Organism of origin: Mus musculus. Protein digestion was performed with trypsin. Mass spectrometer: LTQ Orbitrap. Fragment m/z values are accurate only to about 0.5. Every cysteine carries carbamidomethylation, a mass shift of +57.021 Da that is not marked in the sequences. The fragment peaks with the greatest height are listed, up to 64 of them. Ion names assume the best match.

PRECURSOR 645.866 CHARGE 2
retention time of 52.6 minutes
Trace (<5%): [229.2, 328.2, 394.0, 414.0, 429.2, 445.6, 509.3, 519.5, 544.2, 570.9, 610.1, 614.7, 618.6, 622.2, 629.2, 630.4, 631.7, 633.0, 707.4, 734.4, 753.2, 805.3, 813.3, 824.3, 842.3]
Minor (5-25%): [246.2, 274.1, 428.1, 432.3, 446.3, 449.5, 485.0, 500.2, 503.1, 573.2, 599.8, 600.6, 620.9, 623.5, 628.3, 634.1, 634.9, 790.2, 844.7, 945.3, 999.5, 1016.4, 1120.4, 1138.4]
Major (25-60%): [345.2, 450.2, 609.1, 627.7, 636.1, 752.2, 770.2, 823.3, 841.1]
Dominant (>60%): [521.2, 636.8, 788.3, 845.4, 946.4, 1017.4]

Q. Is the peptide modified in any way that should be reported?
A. Yes, specifically a heavy SILAC label on K13.

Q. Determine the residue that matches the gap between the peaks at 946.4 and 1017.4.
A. Observed 71.0, residue mass 71.0, matched to alanine (A).

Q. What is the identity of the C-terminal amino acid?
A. Residue: lysine (K).

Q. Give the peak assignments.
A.
a2 246.2
b2 274.1
b3 345.2
b4-H2O 428.1
b4-H2O 13C 429.2
y4-H2O 432.3
b4 446.3
y4 450.2
b5-H2O 485.0
y11-H2O++ 500.2
b5 503.1
y11++ 509.3
y5 521.2
y6 634.1
prec-H2O++ 636.8
b8-H2O 752.2
b8-H2O 13C 753.2
b8 770.2
y8 788.3
a9 813.3
b9-H2O 823.3
b9-H2O 13C 824.3
b9 841.1
b9 13C 842.3
y9 845.4
y10 946.4
y11-H2O 999.5
y11 1017.4
b12-H2O 1120.4
b12 1138.4

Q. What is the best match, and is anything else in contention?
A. CLATGPGIAPTVK(+6), almost certain, 99%

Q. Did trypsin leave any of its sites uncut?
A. Zero.

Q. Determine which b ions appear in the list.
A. b2, b3, b4, b5, b8, b9 and b12.

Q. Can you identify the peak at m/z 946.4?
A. m/z 946.4 represents y10, namely the last 10 residues (TGPGIAPTVK), charge 1+.